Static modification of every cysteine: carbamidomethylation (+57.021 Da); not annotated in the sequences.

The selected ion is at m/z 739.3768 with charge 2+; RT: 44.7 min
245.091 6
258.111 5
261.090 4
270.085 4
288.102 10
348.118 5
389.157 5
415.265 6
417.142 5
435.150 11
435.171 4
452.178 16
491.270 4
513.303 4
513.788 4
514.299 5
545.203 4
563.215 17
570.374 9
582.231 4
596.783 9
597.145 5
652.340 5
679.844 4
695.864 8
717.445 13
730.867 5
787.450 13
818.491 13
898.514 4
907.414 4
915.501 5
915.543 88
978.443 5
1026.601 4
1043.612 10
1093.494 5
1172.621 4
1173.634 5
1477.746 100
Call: SSMEQPTFRPVAK
Estimated probability: 0.99
Modified residues: none; Molecular formula: C64H104N18O20S; Calculated mass: 1476.7395 Da; Share of listed intensity explained: 72%; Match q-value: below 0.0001; Protein: Universal stress protein A family protein C25B2.10 (SPBC25B2.10, O74782); Location: 55-67; Species: Schizosaccharomyces pombe; Order not shown by the fragments: M3-E4, R9-K13
Matched peaks: y5 570.374, y6 717.445, y7 818.491, y8 915.543, y9 1043.612, y11²⁺ 652.340, y12²⁺ 695.864, b4 435.150, b5 563.215, y8-NH3 898.514, y9-H2O²⁺ 513.303, y9-NH3²⁺ 513.788, b3-H2O 288.102, b4-H2O 417.142, b5-H2O 545.203, precursor-NH3²⁺ 730.867, precursor 1477.746, internal-EQ 258.111, internal-ME 261.090

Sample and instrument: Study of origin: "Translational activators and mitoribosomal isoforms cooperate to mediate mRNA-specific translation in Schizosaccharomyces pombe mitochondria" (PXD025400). Material from Schizosaccharomyces pombe 927 was analysed. The sample: material: mitochondria; extract: anti-cMyc immunoprecipitate. Proteins were subjected to digestion with trypsin. What were the spectra measured on? timsTOF Pro.